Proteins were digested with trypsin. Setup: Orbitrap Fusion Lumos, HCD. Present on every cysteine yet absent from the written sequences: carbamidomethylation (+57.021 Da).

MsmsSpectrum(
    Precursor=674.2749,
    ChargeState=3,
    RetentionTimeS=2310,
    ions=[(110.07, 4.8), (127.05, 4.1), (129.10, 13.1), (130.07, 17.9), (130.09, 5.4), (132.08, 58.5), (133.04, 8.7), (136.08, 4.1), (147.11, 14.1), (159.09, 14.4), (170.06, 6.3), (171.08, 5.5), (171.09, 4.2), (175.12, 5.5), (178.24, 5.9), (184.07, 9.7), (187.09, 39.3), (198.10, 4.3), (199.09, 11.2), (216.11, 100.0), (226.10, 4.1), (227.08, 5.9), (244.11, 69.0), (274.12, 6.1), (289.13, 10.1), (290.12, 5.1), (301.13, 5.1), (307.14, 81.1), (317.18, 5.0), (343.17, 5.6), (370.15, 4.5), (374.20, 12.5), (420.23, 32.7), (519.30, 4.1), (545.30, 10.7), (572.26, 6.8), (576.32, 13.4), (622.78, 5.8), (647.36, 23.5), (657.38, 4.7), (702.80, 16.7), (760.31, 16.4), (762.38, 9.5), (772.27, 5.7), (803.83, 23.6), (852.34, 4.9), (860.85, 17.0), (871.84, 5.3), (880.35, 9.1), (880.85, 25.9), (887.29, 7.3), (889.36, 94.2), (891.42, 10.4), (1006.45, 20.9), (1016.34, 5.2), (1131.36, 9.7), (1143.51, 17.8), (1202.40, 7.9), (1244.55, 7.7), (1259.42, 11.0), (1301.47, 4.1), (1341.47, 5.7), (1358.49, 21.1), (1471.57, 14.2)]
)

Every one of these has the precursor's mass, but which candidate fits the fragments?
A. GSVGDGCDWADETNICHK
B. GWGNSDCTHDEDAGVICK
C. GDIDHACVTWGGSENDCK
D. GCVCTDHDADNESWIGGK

The answer is B. Matches (b and y ions) = 3 for A, 20 for B, 2 for C and 5 for D.

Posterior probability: 0.99
Peak labels: 110.07 [imm(H)]; 129.10 [y1-H2O]; 130.09 [y1-NH3]; 133.04 [imm(C(cam))]; 147.11 [y1]; 159.09 [imm(W)]; 216.11 [a2]; 226.10 [b2-H2O]; 244.11 [b2]; 274.12 [internal IC]; 289.13 [y2-H2O]; 290.12 [y2-NH3]; 301.13 [b3]; 307.14 [y2]; 420.23 [y3]; 519.30 [y4]; 572.26 [y10 2+]; 576.32 [y5]; 622.78 [y11 2+]; 647.36 [y6]; 702.80 [y12 2+]; 760.31 [y13 2+]; 762.38 [y7]; 803.83 [y14 2+]; 852.34 [y15-NH3 2+]; 860.85 [y15 2+]; 880.35 [y16-H2O 2+]; 880.85 [y16-NH3 2+]; 889.36 [y16 2+]; 891.42 [y8]; 1006.45 [y9]; 1143.51 [y10]; 1244.55 [y11]